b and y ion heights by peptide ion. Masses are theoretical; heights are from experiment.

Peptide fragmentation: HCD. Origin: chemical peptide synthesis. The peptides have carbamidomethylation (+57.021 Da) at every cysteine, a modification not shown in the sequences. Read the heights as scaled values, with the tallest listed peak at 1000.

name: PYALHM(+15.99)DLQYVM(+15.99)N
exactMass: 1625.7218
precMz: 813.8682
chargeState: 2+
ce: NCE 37
"peak_mz","rel_int","Ion"
"133.061","175","y1"
"261.123","397","b2"
"280.096","1000","y2"
"332.160","584","b3"
"379.165","156","y3"
"422.687","668","b7++"
"445.245","201","b4"
"479.229","281","b8++"
"543.258","658","b9++"
"582.303","452","b5"
"624.790","103","b10++"
"729.339","91","b6"
"844.366","390","b7"
"957.450","589","b8"
"1085.508","621","b9"
"1248.572","165","b10"

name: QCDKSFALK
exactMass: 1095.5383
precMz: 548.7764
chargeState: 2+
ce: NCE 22
"peak_mz","rel_int","Ion"
"147.113","1000","y1"
"260.197","372","y2"
"289.096","274","b2"
"331.234","171","y3"
"347.218","173","y6++"
"475.724","357","b8++"
"478.302","125","y4"
"484.747","289","y8++"
"565.334","265","y5"
"693.429","364","y6"
"808.456","586","y7"
"837.356","160","b7"
"950.440","496","b8"
"968.487","154","y8"

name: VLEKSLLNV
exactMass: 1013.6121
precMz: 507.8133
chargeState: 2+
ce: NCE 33
"peak_mz","rel_int","Ion"
"118.086","594","y1"
"213.160","1000","b2"
"232.129","871","y2"
"342.202","144","b3"
"345.213","53","y3"
"470.297","173","b4"
"557.329","340","b5"
"670.413","606","b6"
"673.424","310","y6"
"783.497","719","b7"
"802.467","965","y7"
"897.540","201","b8"
"915.551","357","y8"

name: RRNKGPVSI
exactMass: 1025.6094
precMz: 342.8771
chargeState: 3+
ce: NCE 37
"peak_mz","rel_int","Ion"
"132.102","1000","y1"
"157.108","137","b2++"
"214.130","122","b3++"
"219.134","461","y2"
"278.177","191","b4++"
"306.688","370","b5++"
"313.210","101","b2"
"355.214","402","b6++"
"404.749","131","b7++"
"427.252","323","b3"
"612.369","113","b5"
"709.422","185","b6"

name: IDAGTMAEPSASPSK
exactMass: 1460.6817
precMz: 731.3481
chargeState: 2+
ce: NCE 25
"peak_mz","rel_int","Ion"
"147.113","30","y1"
"229.118","365","b2"
"234.145","14","y2"
"300.155","141","b3"
"331.198","254","y3"
"357.177","65","b4"
"418.230","163","y4"
"458.225","124","b5"
"489.267","20","y5"
"502.740","18","y10++"
"576.299","34","y6"
"589.265","117","b6"
"617.293","109","y13++"
"660.302","70","b7"
"673.352","1000","y7"
"674.806","25","y14++"
"789.345","129","b8"
"802.394","463","y8"
"873.431","864","y9"
"1004.472","658","y10"
"1044.467","22","b11"
"1105.519","233","y11"
"1131.499","39","b12"
"1162.541","345","y12"
"1233.578","209","y13"
"1348.605","125","y14"

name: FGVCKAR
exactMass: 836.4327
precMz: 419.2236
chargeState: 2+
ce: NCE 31
"peak_mz","rel_int","Ion"
"175.119","147","y1"
"205.097","319","b2"
"246.156","115","y2"
"267.644","267","y4++"
"304.166","39","b3"
"317.179","217","y5++"
"345.689","635","y6++"
"374.251","242","y3"
"464.196","10","b4"
"534.282","1000","y4"
"633.350","284","y5"
"690.372","583","y6"

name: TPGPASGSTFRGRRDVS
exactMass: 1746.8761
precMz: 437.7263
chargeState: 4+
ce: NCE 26
"peak_mz","rel_int","Ion"
"106.050","10","y1"
"199.108","83","b2"
"205.118","5","y2"
"256.129","20","b3"
"365.200","7","y9+++"
"413.218","53","y11+++"
"423.239","3","y7++"
"442.229","39","y12+++"
"465.908","98","y13+++"
"498.259","413","y14+++"
"517.266","1000","y15+++"
"547.297","7","y9++"
"549.617","278","y16+++"
"590.813","11","y10++"
"619.323","12","y11++"
"662.839","34","y12++"
"698.358","49","y13++"
"746.884","12","y14++"
"775.395","24","y15++"

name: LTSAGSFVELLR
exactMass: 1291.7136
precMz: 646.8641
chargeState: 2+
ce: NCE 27
"peak_mz","rel_int","Ion"
"175.119","70","y1"
"215.139","414","b2"
"288.203","59","y2"
"302.171","44","b3"
"373.208","35","b4"
"388.737","10","y6++"
"401.287","74","y3"
"430.230","27","b5"
"432.253","11","y7++"
"460.764","14","y8++"
"496.282","15","y9++"
"517.262","12","b6"
"530.330","189","y4"
"539.798","99","y10++"
"590.322","80","y11++"
"629.398","241","y5"
"664.330","8","b7"
"763.398","7","b8"
"776.466","275","y6"
"863.499","264","y7"
"892.441","7","b9"
"920.520","764","y8"
"991.557","294","y9"
"1005.525","10","b10"
"1078.589","1000","y10"
"1179.637","125","y11"

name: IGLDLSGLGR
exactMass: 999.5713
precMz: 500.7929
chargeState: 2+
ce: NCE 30
"peak_mz","rel_int","Ion"
"171.113","269","b2"
"175.119","43","y1"
"284.197","61","b3"
"415.740","97","y8++"
"602.362","27","y6"
"717.389","1000","y7"
"830.473","275","y8"
"887.495","681","y9"

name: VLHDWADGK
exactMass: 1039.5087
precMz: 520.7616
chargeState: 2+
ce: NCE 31
"peak_mz","rel_int","Ion"
"147.113","271","y1"
"204.134","458","y2"
"213.160","71","b2"
"233.126","14","b4++"
"319.161","83","y3"
"350.219","139","b3"
"390.198","25","y4"
"414.685","1000","y7++"
"465.246","76","b4"
"471.227","317","y8++"
"576.278","111","y5"
"651.325","25","b5"
"691.305","280","y6"
"722.362","22","b6"
"828.363","390","y7"
"837.389","143","b7"
"894.410","23","b8"
"941.448","64","y8"

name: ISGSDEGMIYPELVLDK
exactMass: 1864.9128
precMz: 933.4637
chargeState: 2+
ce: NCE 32
"peak_mz","rel_int","Ion"
"147.113","125","y1"
"201.123","185","b2"
"258.145","48","b3"
"262.140","226","y2"
"345.177","22","b4"
"375.224","367","y3"
"460.204","73","b5"
"474.292","264","y4"
"587.376","188","y5"
"589.246","22","b6"
"716.419","89","y6"
"777.308","147","b8"
"813.472","1000","y7"
"890.392","38","b9"
"976.535","744","y8"
"1053.456","21","b10"
"1089.619","377","y9"
"1220.660","120","y10"
"1277.681","297","y11"
"1406.724","74","y12"
"1521.750","47","y13"

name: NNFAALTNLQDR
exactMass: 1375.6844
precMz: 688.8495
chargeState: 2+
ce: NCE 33
"peak_mz","rel_int","Ion"
"175.119","222","y1"
"229.093","932","b2"
"290.146","120","y2"
"376.162","690","b3"
"418.204","110","y3"
"430.235","9","y7++"
"447.199","149","b4"
"518.236","78","b5"
"531.289","95","y4"
"574.807","7","y10++"
"631.320","8","b6"
"645.331","224","y5"
"732.367","7","b7"
"746.379","767","y6"
"859.463","673","y7"
"930.500","1000","y8"
"959.495","7","b9"
"1001.537","980","y9"
"1148.606","374","y10"

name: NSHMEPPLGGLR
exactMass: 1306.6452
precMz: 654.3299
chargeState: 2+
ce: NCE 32
"peak_mz","rel_int","Ion"
"175.119","30","y1"
"202.082","7","b2"
"306.695","4","y6++"
"339.141","259","b3"
"345.224","7","y3"
"355.221","16","y7++"
"402.246","28","y4"
"470.182","120","b4"
"510.732","4","b10++"
"515.330","9","y5"
"553.792","356","y10++"
"597.308","50","y11++"
"599.224","205","b5"
"612.383","62","y6"
"696.277","6","b6"
"709.436","1000","y7"
"838.478","355","y8"
"906.414","6","b8"
"963.435","4","b9"
"969.519","419","y9"
"1106.578","34","y10"
"1133.541","4","b11"